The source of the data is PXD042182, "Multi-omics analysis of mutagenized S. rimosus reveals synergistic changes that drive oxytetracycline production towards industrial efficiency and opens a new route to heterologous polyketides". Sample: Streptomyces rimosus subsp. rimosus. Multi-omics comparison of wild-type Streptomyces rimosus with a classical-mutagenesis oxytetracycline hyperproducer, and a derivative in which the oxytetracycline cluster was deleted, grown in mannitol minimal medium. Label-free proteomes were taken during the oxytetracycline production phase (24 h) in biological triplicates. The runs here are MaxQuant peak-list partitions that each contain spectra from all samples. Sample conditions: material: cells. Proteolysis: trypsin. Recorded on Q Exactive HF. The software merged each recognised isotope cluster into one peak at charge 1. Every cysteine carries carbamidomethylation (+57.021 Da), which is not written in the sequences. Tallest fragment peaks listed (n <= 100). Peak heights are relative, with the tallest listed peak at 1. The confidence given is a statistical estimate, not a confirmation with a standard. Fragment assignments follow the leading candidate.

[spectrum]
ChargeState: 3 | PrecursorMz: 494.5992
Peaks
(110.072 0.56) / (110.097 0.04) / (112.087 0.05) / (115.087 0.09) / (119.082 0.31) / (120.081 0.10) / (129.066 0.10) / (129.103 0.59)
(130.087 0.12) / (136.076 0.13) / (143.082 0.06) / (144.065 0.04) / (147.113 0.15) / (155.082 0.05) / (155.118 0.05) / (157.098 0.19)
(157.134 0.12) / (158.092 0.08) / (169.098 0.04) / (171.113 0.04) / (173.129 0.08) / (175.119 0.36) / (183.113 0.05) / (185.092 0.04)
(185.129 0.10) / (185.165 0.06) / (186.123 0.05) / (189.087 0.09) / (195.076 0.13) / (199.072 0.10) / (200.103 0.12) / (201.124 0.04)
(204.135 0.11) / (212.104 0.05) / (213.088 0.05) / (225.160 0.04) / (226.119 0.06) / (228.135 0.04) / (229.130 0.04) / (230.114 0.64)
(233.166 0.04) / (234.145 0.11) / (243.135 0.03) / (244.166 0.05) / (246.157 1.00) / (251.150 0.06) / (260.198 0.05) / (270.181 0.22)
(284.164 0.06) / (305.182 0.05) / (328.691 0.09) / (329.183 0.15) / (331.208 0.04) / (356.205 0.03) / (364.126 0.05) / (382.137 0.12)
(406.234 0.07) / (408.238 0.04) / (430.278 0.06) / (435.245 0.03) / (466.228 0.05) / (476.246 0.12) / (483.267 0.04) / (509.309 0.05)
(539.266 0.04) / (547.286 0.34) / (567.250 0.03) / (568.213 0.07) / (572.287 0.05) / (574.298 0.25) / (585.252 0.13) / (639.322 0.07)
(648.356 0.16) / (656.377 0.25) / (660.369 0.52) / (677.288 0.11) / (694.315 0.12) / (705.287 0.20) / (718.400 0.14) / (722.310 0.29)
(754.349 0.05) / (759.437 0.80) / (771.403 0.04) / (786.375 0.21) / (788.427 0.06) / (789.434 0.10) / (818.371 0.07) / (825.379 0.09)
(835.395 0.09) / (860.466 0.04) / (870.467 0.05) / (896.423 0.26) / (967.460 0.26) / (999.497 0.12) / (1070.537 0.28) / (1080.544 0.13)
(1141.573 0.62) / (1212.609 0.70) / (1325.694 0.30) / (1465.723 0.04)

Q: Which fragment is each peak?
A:
m/z 112.087: R-NH3 immonium
m/z 129.103: a2
m/z 157.098: b2
m/z 158.092: y1-NH3
m/z 175.119: y1
m/z 200.103: internal-AAG
m/z 229.130: y2-NH3
m/z 246.157: y2
m/z 270.181: b3
m/z 356.205: internal-AAGR
m/z 574.298: y6
m/z 786.375: y8
m/z 999.497: y10
m/z 1070.537: y11
m/z 1141.573: y12
m/z 1212.609: y13
m/z 1325.694: y14

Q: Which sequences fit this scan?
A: GVLAAAGRPDAAADAR [very high, 99%]